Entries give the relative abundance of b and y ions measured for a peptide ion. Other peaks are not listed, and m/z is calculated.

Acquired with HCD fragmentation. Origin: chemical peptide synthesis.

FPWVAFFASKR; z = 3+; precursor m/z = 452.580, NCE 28
175.119 / 16 y1
195.627 / 5 y3++
231.145 / 13 y4++
245.128 / 21 b2
303.214 / 6 y2
304.679 / 24 y5++
378.214 / 17 y6++
390.246 / 48 y3
413.732 / 36 y7++
431.208 / 6 b3
461.283 / 84 y4
463.266 / 70 y8++
530.276 / 8 b4
556.306 / 100 y9++
601.313 / 40 b5
604.832 / 86 y10++
608.352 / 57 y5
748.382 / 26 b6
755.420 / 29 y6
826.457 / 71 y7
895.450 / 5 b7
925.525 / 27 y8
1111.605 / 6 y9

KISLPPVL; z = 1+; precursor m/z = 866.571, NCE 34
132.102 / 1 y1
231.170 / 1 y2
242.186 / 1 b2
328.223 / 10 y3
329.218 / 1 b3
425.276 / 100 y4
442.302 / 5 b4
538.360 / 2 y5
539.355 / 2 b5
625.392 / 1 y6
636.408 / 1 b6
735.476 / 2 b7

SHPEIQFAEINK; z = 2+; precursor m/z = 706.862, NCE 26
147.113 / 2 y1
225.098 / 100 b2
261.156 / 7 y2
322.151 / 1 b3
346.672 / 1 b6++
374.240 / 3 y3
420.206 / 1 b7++
451.194 / 2 b4
455.725 / 1 b8++
481.769 / 1 y8++
503.282 / 2 y4
520.246 / 1 b9++
564.278 / 2 b5
574.320 / 2 y5
576.788 / 1 b10++
594.817 / 18 y10++
633.809 / 1 b11++
663.346 / 2 y11++
692.336 / 2 b6
721.388 / 3 y6
839.405 / 1 b7
849.446 / 3 y7
910.442 / 1 b8
962.531 / 3 y8
1039.484 / 4 b9
1091.573 / 2 y9
1152.568 / 2 b10
1188.626 / 49 y10
1266.611 / 1 b11

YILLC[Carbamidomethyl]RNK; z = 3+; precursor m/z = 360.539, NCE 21
147.113 / 2 y1
261.156 / 1 y2
277.155 / 5 b2
289.147 / 2 y4++
345.689 / 13 y5++
390.239 / 1 b3
402.231 / 100 y6++
417.257 / 1 y3
458.773 / 38 y7++
577.287 / 12 y4
690.372 / 8 y5
803.456 / 1 y6

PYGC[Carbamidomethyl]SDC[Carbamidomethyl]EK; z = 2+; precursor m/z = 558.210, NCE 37
147.113 / 16 y1
261.123 / 21 b2
276.155 / 5 y2
318.145 / 10 b3
436.186 / 44 y3
551.213 / 12 y4
638.245 / 27 y5
798.276 / 20 y6
855.297 / 100 y7
1018.360 / 74 y8

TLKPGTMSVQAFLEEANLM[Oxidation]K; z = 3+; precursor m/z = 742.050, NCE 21
147.113 / 18 y1
215.139 / 10 b2
294.148 / 19 y2
343.234 / 15 b3
407.232 / 14 y3
408.718 / 4 b8++
425.702 / 4 y7++
458.252 / 6 b9++
482.244 / 14 y8++
521.275 / 47 y4
522.281 / 34 b10++
555.779 / 21 y9++
557.800 / 27 b11++
591.297 / 9 y10++
592.312 / 33 y5
598.356 / 2 b6
631.334 / 21 b12++
655.326 / 15 y11++
687.876 / 18 b13++
704.861 / 3 y12++
721.355 / 55 y6
729.396 / 6 b7
748.377 / 1 y13++
752.397 / 13 b14++
813.897 / 1 y14++
816.428 / 9 b8
816.919 / 11 b15++
850.398 / 100 y7
852.437 / 15 b16++
909.459 / 8 b17++
915.497 / 19 b9
941.458 / 18 y17++
963.482 / 61 y8
966.001 / 7 b18++
1005.505 / 6 y18++
1039.518 / 6 b19++
1043.555 / 10 b10
1110.550 / 40 y9
1114.593 / 16 b11
1181.587 / 26 y10
1261.661 / 9 b12
1309.646 / 7 y11
1374.745 / 4 b13
1503.788 / 1 b14

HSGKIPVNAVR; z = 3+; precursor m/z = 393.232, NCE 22
175.119 / 6 y1
205.611 / 2 b4++
225.098 / 17 b2
262.153 / 16 b5++
274.187 / 4 y2
282.120 / 1 b3
310.679 / 13 b6++
328.198 / 100 y6++
345.224 / 12 y3
360.214 / 29 b7++
384.740 / 8 y7++
410.215 / 23 b4
448.787 / 1 y8++
452.754 / 1 b9++
459.267 / 72 y4
477.298 / 14 y9++
502.288 / 2 b10++
520.814 / 41 y10++
523.299 / 22 b5
558.336 / 21 y5
655.389 / 82 y6
768.473 / 7 y7

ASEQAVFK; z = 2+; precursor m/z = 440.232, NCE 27
147.113 / 21 y1
159.076 / 47 b2
288.119 / 2 b3
294.181 / 62 y2
296.676 / 2 y5++
361.198 / 4 y6++
393.250 / 19 y3
404.714 / 22 y7++
416.178 / 10 b4
464.287 / 39 y4
487.215 / 5 b5
586.283 / 3 b6
592.345 / 60 y5
721.388 / 100 y6
733.352 / 1 b7
808.420 / 66 y7